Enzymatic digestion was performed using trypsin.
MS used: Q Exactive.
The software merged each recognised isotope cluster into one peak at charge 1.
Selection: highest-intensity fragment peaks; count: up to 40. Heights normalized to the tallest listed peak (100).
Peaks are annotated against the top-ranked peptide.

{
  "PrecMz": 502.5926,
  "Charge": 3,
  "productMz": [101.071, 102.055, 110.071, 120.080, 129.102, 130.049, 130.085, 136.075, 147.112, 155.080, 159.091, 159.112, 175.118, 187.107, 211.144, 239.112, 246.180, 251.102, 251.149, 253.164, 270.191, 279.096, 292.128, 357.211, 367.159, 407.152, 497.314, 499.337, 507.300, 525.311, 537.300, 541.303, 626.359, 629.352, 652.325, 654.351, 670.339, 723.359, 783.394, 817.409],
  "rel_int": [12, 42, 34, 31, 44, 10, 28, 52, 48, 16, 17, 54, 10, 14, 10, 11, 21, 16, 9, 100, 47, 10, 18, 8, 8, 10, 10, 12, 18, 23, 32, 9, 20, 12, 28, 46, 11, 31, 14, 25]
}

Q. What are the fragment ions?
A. 147.112 -> y1 +K, 246.180 -> y2 +V, 537.300 -> y4 +YQ, 652.325 -> y5 +D, 723.359 -> y6 +A, 270.191 -> b2 +LR, 525.311 -> b5 +PGT, 654.351 -> b6 +E, 783.394 -> b7 +E, 129.102 -> y1-H2O, 130.085 -> y1-NH3, 357.211 -> y3-NH3, 253.164 -> b2-NH3, 175.118 -> b3-H2O++, 507.300 -> b5-H2O, 497.314 -> a5, 626.359 -> a6, 155.080 -> int(PG), 251.102 -> int(DY-CO), 279.096 -> int(DY), 292.128 -> int(YQ), 407.152 -> int(DYQ), 101.071 -> Q immonium, 102.055 -> E immonium, 136.075 -> Y immonium

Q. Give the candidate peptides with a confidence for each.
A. LRPGTEEADYQVK 0.99

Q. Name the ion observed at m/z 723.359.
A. m/z 723.359, ion y6, the last 6 residues (ADYQVK), charge 1+.

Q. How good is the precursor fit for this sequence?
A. theoretical_mz=502.5913; error=+2.5 ppm.